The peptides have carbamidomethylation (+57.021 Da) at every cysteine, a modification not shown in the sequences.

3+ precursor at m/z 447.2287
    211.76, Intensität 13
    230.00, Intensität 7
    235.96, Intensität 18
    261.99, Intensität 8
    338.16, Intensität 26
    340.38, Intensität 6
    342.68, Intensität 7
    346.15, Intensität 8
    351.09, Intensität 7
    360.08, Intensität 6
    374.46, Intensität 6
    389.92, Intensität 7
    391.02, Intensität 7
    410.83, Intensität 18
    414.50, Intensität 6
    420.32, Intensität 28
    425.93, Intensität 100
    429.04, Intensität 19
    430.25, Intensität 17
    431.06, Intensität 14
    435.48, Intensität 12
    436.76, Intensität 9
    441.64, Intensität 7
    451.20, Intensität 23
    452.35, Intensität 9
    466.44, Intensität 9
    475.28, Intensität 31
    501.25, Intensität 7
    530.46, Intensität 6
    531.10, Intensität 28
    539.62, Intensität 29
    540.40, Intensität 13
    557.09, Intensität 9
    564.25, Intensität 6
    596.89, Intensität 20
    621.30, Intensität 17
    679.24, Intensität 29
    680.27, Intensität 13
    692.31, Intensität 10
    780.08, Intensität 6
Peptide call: M[Oxidation]NEEKAGLLYR (prob. 99%)
Modified residues: oxidation on M1
Molecular formula: C57H94N16O19S
Precursor mass error: +3.0 ppm
Backbone bonds with an ion: 9 of 10
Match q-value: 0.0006
Species: Trichococcus patagoniensis
Precursor neutral mass: 1338.664 Da
Order not fixed by the main ion series: Y10-R11
Ion assignments: 338.16 y2, 451.20 y3, 564.25 y4, 621.30 y5, 692.31 y6, 410.83 y7^2+, 475.28 y8^2+, 539.62 y9^2+, 596.89 y10^2+, 261.99 b2, 360.08 b6^2+, 351.09 b6-H2O^2+, 452.35 y3 isotope

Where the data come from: Species of origin: Trichococcus patagoniensis. Experimental condition: strain: DSM 18806T; material: cells; treatment: growth at 0 °C; extract: French press lysate, in-gel tryptic digest; fraction: gel slice c. Digestion was done with trypsin. The fragmentation method was CID, and the measurements were made on LTQ Orbitrap. The fragment scans are low resolution (about ±0.5 m/z).